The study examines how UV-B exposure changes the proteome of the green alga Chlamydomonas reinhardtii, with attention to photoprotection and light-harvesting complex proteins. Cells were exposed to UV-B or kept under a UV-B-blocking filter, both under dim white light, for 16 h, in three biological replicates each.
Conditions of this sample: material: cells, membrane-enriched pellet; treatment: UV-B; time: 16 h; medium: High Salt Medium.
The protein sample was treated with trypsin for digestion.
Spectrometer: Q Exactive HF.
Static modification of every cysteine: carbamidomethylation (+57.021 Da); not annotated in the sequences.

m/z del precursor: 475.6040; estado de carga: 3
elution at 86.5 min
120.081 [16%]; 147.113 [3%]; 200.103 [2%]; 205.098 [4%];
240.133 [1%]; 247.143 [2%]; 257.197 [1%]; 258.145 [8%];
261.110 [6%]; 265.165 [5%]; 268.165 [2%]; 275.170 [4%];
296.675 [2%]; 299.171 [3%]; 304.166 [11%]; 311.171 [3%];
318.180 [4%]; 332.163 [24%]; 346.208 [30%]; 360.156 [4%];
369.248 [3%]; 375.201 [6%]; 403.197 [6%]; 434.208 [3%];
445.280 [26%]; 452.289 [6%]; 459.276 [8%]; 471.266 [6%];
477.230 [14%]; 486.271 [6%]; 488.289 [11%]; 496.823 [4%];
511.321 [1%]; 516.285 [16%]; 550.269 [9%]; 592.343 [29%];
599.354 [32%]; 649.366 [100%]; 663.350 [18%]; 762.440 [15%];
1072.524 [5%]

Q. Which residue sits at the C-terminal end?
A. Lysine (K)

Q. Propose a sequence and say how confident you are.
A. LAM(ox)LAFLGFVAQK
Est. probability: 0.99
Alternative assignments: n/a

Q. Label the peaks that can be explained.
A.
147.11 y1
275.17 y2
346.21 y3
445.28 y4
592.34 y5
296.68 y5^2
649.37 y6
762.44 y7
332.16 b3
516.29 b5
663.35 b6
258.15 y2-NH3
268.17 b3-CH4SO
452.29 b5-CH4SO
599.35 b6-CH4SO
304.17 a3
488.29 a5
200.10 int. AQ
205.10 int. GF
247.14 int. FV
299.17 int. VAQ
318.18 int. FLG
375.20 int. GFVA
403.20 int. AM(ox)LA
120.08 imm. F

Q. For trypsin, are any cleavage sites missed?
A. No.